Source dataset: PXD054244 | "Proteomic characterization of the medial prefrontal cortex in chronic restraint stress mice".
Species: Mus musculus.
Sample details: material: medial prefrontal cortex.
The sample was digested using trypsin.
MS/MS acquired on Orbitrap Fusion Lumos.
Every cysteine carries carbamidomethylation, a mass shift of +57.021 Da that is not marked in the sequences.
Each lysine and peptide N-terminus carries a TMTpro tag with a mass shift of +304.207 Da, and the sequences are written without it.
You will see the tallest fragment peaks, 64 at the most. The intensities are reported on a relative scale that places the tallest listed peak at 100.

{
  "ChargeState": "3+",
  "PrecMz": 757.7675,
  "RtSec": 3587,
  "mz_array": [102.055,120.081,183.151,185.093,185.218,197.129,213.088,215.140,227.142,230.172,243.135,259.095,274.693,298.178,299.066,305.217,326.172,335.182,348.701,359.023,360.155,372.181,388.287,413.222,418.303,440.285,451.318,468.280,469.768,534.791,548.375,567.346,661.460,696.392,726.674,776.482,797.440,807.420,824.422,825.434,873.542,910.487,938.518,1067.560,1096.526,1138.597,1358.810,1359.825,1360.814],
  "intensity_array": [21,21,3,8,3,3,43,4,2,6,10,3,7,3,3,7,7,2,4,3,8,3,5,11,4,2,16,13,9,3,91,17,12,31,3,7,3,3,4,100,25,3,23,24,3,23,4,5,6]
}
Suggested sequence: YVEELEALFPDLPK
P(correct): 99%
Modifications: only the fixed ones
Chemical formula: C95[13C]14H169N17[15N]4O30
Mass error: +4.9 ppm
Share of listed intensity explained: 85%
Protein: Exopolyphosphatase PRUNE1 (Prune1, Q8BIW1)
Position in protein: 197-210
Protein's organism: Mus musculus
Matched peaks: y1 +K at 451.318; y2 +P at 548.375; y2^2 at 274.693; y3 +L at 661.460; y4 +D at 776.482; y5 +P at 873.542; b1 +Y at 468.280; b2 +V at 567.346; b3 +E at 696.392; b4 +E at 825.434; b5 +L at 938.518; b6 +E at 1067.560; b7 +A at 1138.597; b4-H2O at 807.420; a1 at 440.285; a4 at 797.440; internal PD-CO at 185.093; internal PD at 213.088; internal EL-CO at 215.140; internal EL at 243.135; internal EE at 259.095; internal PDL at 326.172; internal FPD at 360.155; imm E at 102.055; imm F at 120.081; whole tag at 305.217